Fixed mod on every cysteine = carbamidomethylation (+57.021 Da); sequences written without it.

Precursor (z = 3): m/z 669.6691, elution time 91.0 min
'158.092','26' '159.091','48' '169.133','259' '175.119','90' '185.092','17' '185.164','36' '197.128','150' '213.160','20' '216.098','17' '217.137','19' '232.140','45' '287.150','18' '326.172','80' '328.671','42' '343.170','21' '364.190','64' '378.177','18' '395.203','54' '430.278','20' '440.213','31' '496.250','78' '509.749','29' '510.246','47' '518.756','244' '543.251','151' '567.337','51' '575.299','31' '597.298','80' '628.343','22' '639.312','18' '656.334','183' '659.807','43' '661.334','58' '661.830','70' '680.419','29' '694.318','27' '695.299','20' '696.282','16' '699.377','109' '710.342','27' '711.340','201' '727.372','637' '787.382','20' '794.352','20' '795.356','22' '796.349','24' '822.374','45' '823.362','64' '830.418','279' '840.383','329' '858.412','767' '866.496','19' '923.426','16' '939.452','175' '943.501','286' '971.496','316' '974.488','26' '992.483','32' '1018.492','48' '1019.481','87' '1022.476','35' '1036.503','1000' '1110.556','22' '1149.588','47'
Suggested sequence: RGEAELAMLPVENTTYGR, 0.99
Modifications: none; Molecular formula: C85H139N25O29S; Calculated monoisotopic mass: 2005.9891 Da; Explained intensity: 90%; Bonds covered: 14 of 17; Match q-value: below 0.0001; Protein match: prephenate dehydratase (SPO3539, Q5LMM4); Location: 50-67; Organism: Ruegeria pomeroyi; Precursor neutral mass: 2005.985 Da; Order not fixed by the main ion series: R1-E3, A4-E5
Annotation:
mz,ion
175.119,y1
232.140,y2
395.203,y3
496.250,y4
597.298,y5
711.340,y6
840.383,y7
939.452,y8
1036.503,y9
518.756,y9^2
1149.588,y10
575.299,y10^2
343.170,b3
543.251,b5
656.334,b6
328.671,b6^2
727.372,b7
364.190,b7^2
858.412,b8
971.496,b9
158.092,y1-NH3
378.177,y3-NH3
694.318,y6-NH3
822.374,y7-H2O
823.362,y7-NH3
1018.492,y9-H2O
1019.481,y9-NH3
509.749,y9-H2O^2
510.246,y9-NH3^2
639.312,b6-NH3
710.342,b7-NH3
628.343,a6
699.377,a7
830.418,a8
943.501,a9
169.133,internal PV-CO
197.128,internal PV
216.098,internal NT
326.172,internal PVE
440.213,internal PVEN

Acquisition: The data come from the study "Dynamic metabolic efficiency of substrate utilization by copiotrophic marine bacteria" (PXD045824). The study's record names Alteromonas macleodii and Ruegeria pomeroyi DSS-3. Sample details: strain: DSS-3; material: cells; medium: acetate. Digestion was done with trypsin. Acquisition was done on Orbitrap Fusion.